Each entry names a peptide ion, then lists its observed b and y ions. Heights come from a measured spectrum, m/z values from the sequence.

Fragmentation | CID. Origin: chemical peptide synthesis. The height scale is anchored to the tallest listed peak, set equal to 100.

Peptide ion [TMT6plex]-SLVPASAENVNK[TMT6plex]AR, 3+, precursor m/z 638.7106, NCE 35
(317.20,8%) b_1
(359.23,2%) y_4(2+)
(408.77,2%) y_5(2+)
(430.29,23%) b_2
(465.79,39%) y_6(2+)
(529.35,54%) b_3
(530.31,19%) y_7(2+)
(565.83,4%) y_8(2+)
(603.41,3%) y_3
(609.34,3%) y_9(2+)
(626.41,2%) b_4
(644.86,1%) y_10(2+)
(693.39,100%) y_11(2+)
(697.44,8%) b_5
(717.46,7%) y_4
(742.92,21%) y_12(2+)
(784.48,6%) b_6
(799.46,16%) y_13(2+)
(816.53,3%) y_5
(834.99,7%) b_12(2+)
(855.51,4%) b_7
(870.51,26%) b_13(2+)
(930.57,4%) y_6
(984.56,10%) b_8
(1059.61,2%) y_7
(1098.60,2%) b_9
(1130.65,2%) y_8
(1217.68,1%) y_9
(1385.77,10%) y_11

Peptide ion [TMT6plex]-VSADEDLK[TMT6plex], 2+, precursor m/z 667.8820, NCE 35
(329.24,16%) b_1
(376.28,13%) y_1
(416.27,8%) b_2
(487.31,6%) b_3
(489.36,100%) y_2
(602.33,51%) b_4
(604.39,12%) y_3
(731.38,9%) b_5
(733.43,39%) y_4
(846.40,99%) b_6
(848.46,11%) y_5
(919.49,8%) y_6
(959.49,9%) b_7
(1006.53,38%) y_7

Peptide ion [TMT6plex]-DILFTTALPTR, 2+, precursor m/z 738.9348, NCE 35
(276.17,1%) y_2
(329.70,2%) y_6(2+)
(345.20,84%) b_1
(373.22,16%) y_3
(458.28,56%) b_2
(486.30,11%) y_4
(557.34,15%) y_5
(566.84,2%) y_10(2+)
(571.37,67%) b_3
(658.39,26%) y_6
(718.43,100%) b_4
(759.44,36%) y_7
(819.48,17%) b_5
(906.50,66%) y_8
(920.53,16%) b_6
(991.57,44%) b_7
(1019.59,61%) y_9
(1104.65,45%) b_8
(1132.67,43%) y_10
(1302.75,8%) b_10

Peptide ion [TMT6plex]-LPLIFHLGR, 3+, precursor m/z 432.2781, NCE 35
(175.12,4%) y_1
(232.14,23%) y_2
(241.65,50%) y_4(2+)
(315.18,66%) y_5(2+)
(343.25,22%) b_1
(345.22,76%) y_3
(371.72,12%) y_6(2+)
(440.31,2%) b_2
(475.80,45%) b_6(2+)
(476.79,8%) y_8(2+)
(482.28,99%) y_4
(532.35,15%) b_7(2+)
(553.39,100%) b_3
(560.86,2%) b_8(2+)
(629.35,76%) y_5
(666.48,87%) b_4
(742.44,7%) y_6
(813.54,32%) b_5

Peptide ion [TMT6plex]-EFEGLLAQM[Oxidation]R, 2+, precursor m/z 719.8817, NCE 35
(635.32,100%) b_3
(804.44,50%) y_7
(805.43,50%) b_5
(918.51,50%) b_6

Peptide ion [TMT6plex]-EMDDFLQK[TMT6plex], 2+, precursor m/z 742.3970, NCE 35
(359.21,15%) b_1
(376.28,21%) y_1
(490.25,8%) b_2
(504.33,18%) y_2
(605.28,72%) b_3
(617.42,16%) y_3
(720.31,100%) b_4
(764.49,90%) y_4
(867.38,16%) b_5
(879.51,68%) y_5
(980.46,22%) b_6
(994.54,14%) y_6
(1108.52,20%) b_7
(1125.58,22%) y_7

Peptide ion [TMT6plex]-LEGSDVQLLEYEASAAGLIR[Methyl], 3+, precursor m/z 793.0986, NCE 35
(302.22,11%) y_2
(343.25,5%) b_1
(351.22,1%) y_7(2+)
(386.74,3%) y_8(2+)
(415.30,13%) y_3
(451.26,2%) y_9(2+)
(472.32,71%) y_4
(529.32,4%) b_3
(532.79,3%) y_10(2+)
(543.36,61%) y_5
(614.40,29%) y_6
(616.35,6%) b_4
(701.43,27%) y_7
(710.40,11%) y_13(2+)
(731.38,10%) b_5
(772.47,42%) y_8
(774.43,42%) y_14(2+)
(823.96,9%) y_15(2+)
(830.45,12%) b_6
(881.47,4%) y_16(2+)
(901.51,12%) y_9
(924.99,3%) y_17(2+)
(953.50,100%) y_18(2+)
(958.50,19%) b_7
(1018.02,6%) y_19(2+)
(1064.57,7%) y_10
(1071.59,10%) b_8
(1184.67,11%) b_9
(1193.62,6%) y_11
(1306.70,2%) y_12
(1313.71,16%) b_10
(1476.78,2%) b_11
(1646.91,1%) y_15

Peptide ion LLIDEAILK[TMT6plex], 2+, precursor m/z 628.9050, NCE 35
(227.18,4%) b_2
(340.26,1%) b_3
(376.28,100%) y_1
(455.29,5%) b_4
(489.36,85%) y_2
(515.82,10%) y_7(2+)
(572.36,1%) y_8(2+)
(584.33,15%) b_5
(602.44,34%) y_3
(655.37,29%) b_6
(673.48,22%) y_4
(768.45,60%) b_7
(802.52,4%) y_5
(881.53,53%) b_8
(917.55,6%) y_6
(1030.63,4%) y_7

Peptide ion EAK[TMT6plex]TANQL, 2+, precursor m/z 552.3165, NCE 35
(260.16,13%) y_2
(374.20,24%) y_3
(422.74,10%) b_6(2+)
(445.24,6%) y_4
(452.28,8%) y_6(2+)
(486.77,100%) b_7(2+)
(487.80,6%) y_7(2+)
(546.29,6%) y_5
(558.34,18%) b_3
(659.39,8%) b_4
(730.43,40%) b_5
(844.47,29%) b_6
(903.55,2%) y_6

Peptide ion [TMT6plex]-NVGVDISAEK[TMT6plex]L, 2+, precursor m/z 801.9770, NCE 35
(344.21,25%) b_1
(443.28,22%) b_2
(445.28,1%) y_6(2+)
(489.36,27%) y_2
(500.30,20%) b_3
(599.37,16%) b_4
(618.40,9%) y_3
(630.37,1%) y_10(2+)
(689.44,27%) y_4
(714.40,100%) b_5
(736.43,81%) b_10(2+)
(776.47,29%) y_5
(827.48,17%) b_6
(889.56,83%) y_6
(914.51,9%) b_7
(985.55,4%) b_8
(1004.58,28%) y_7
(1103.65,8%) y_8
(1114.59,20%) b_9
(1160.67,34%) y_9
(1259.74,14%) y_10

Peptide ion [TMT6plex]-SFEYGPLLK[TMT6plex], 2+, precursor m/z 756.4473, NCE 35
(317.20,15%) b_1
(376.28,54%) y_1
(464.27,18%) b_2
(489.36,34%) y_2
(593.31,100%) b_3
(602.44,7%) y_3
(699.50,53%) y_4
(756.38,7%) b_4
(813.40,44%) b_5
(910.45,6%) b_6
(919.58,70%) y_6
(1023.53,31%) b_7
(1048.62,20%) y_7
(1136.62,38%) b_8
(1195.69,20%) y_8

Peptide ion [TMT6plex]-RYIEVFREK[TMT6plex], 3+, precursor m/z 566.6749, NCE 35
(188.64,1%) y_1(2+)
(193.64,1%) b_1(2+)
(275.17,1%) b_2(2+)
(331.21,5%) y_3(2+)
(376.28,19%) y_1
(386.27,8%) b_1
(396.23,14%) b_4(2+)
(404.75,3%) y_4(2+)
(445.77,9%) b_5(2+)
(454.28,100%) y_5(2+)
(505.32,29%) y_2
(518.80,6%) y_6(2+)
(549.33,5%) b_2
(575.35,5%) y_7(2+)
(597.35,18%) b_7(2+)
(656.88,41%) y_8(2+)
(661.42,9%) y_3
(662.42,25%) b_3
(791.46,50%) b_4
(890.53,5%) b_5
(907.56,1%) y_5
(1036.60,1%) y_6
(1037.60,3%) b_6

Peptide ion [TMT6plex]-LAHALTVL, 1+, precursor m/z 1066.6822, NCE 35
(343.25,4%) b_1
(414.29,11%) b_2
(551.35,27%) b_3
(622.39,53%) b_4
(653.40,6%) y_6
(724.44,4%) y_7
(735.47,69%) b_5
(836.52,60%) b_6
(935.59,100%) b_7